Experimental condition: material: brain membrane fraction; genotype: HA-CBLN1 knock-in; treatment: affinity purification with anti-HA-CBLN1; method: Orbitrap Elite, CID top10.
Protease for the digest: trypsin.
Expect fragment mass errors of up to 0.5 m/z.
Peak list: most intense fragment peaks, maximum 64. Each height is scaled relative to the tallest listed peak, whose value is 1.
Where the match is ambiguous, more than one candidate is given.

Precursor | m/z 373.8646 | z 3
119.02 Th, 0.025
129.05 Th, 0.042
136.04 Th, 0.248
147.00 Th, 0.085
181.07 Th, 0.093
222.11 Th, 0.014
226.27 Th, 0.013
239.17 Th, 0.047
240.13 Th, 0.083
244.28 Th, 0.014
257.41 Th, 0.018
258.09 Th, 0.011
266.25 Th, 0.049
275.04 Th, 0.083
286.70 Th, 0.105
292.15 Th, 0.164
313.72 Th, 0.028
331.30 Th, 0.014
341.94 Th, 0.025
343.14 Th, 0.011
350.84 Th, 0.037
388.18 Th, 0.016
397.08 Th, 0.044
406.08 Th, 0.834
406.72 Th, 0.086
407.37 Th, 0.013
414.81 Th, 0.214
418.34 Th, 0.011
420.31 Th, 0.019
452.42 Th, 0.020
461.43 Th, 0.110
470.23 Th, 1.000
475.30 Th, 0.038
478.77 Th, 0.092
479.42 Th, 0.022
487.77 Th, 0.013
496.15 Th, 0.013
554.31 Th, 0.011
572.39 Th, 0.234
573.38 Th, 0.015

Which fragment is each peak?
147.00 -> y1; 475.30 -> y5; 572.39 -> y6; 286.70 -> y6^2; 350.84 -> y7^2; 414.81 -> y8^2; 292.15 -> b2; 129.05 -> y1-18; 341.94 -> y7-18^2; 275.04 -> b2-17 or b4^2; 470.23 -> y9-18^2 or y9-17^2; 136.04 -> imm. Y; 573.38 -> y6 13C

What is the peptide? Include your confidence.
YQQKPGSSPK
Match confidence: secure

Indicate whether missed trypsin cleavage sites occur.
No.

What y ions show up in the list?
y1, y5, y6, y7 and y8.

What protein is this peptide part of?
LOC100046793 protein (LOC100046793, A0A5E3, Mus musculus), residues 59 to 68 (not unique: other genes encoding it, 12).